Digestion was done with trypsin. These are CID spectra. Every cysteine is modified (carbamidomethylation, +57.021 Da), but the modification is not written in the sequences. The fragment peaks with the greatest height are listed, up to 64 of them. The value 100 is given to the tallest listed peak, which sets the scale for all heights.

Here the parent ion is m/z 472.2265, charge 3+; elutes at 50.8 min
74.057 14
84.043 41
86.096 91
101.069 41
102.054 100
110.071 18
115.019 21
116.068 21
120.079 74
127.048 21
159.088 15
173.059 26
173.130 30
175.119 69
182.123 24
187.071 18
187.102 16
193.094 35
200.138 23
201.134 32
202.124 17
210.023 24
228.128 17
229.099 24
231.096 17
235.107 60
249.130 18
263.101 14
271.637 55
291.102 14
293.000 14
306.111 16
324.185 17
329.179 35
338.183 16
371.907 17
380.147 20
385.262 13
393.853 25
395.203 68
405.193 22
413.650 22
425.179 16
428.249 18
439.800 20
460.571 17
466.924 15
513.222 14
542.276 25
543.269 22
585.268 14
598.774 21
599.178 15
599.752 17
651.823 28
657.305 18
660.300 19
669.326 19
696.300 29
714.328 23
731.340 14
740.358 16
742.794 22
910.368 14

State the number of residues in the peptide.
13 residues in total.

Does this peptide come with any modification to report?
No.

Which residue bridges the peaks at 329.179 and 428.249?
The interval measures 99.070 and matches valine (V), residue mass 99.068.

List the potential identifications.
SLQVSGEGDFGYR 99%

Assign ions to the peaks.
84.043: immonium E-H2O
86.096: immonium L/I
102.054: immonium E
120.079: immonium F
173.130: a2
175.119: y1
271.637: y4(2+)
329.179: b3
338.183: y2
395.203: y3
428.249: b4
542.276: y4
598.774: y11-H2O(2+)
657.305: y5
696.300: y6-H2O
714.328: y6
740.358: b8-H2O

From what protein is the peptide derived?
Phosphonate ABC transporter, periplasmic phosphonate-binding protein (phnD1, I3R6I7), residues 193 to 205; number of other genes with the same peptide: 1.

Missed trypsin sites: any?
There are none.

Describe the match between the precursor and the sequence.
The m/z should be 472.2248 in theory, so the error is +3.7 ppm.

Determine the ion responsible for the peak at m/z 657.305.
Peak m/z 657.305 -> y5: the last 5 residues (DFGYR), charge 1+.